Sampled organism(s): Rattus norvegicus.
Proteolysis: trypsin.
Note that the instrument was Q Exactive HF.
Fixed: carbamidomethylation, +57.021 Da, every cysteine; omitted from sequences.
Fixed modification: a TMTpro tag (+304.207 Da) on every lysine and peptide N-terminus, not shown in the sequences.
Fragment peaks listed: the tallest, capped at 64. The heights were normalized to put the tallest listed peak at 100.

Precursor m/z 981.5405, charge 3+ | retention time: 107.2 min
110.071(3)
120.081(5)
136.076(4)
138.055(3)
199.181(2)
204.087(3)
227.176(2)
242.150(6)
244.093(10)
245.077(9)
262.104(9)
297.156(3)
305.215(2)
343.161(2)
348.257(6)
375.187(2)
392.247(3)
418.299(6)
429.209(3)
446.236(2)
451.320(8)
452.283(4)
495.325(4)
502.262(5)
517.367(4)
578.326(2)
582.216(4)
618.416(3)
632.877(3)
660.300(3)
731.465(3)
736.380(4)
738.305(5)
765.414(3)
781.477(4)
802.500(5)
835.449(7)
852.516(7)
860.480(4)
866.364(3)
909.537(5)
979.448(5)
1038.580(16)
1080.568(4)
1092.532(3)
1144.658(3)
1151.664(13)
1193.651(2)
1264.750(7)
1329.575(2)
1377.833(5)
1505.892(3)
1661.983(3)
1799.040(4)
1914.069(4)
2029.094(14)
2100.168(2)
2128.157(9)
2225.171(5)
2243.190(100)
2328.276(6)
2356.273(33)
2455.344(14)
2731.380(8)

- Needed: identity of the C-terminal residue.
  D, that is, aspartate.

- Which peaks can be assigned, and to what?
  y2 +QD at 262.104, y3 +L at 375.187, b1 +I at 418.299, b2 +V at 517.367, b3 +T at 618.416, b4 +Y at 781.477, b5 +A at 852.516, b6 +G at 909.537, b7 +E at 1038.580, b8 +L at 1151.664, b9 +L at 1264.750, b10 +L at 1377.833, b11 +Q at 1505.892, b13 +GV at 1661.983, b14 +H at 1799.040, b15 +D at 1914.069, b16 +D at 2029.094, b17 +V at 2128.157, b18 +D at 2243.190, b19 +I at 2356.273, b20 +V at 2455.344, y2-H2O at 244.093, y2-NH3 at 245.077, b18-H2O at 2225.171, a17 at 2100.168, a19 at 2328.276, internal LL-CO at 199.181, internal LL at 227.176, internal LQ at 242.150, H immonium at 110.071, Y immonium at 136.076, intact tag at 305.215

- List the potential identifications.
  IVTYAGELLLQGVHDDVDIVLLQD (99%)

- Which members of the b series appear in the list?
  b1, b2, b3, b4, b5, b6, b7, b8, b9, b10, b11, b13, b14, b15, b16, b17, b18, b19 and b20.

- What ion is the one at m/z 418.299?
  m/z 418.299 is assigned as b1, that is, the first residue (I), charge 1+.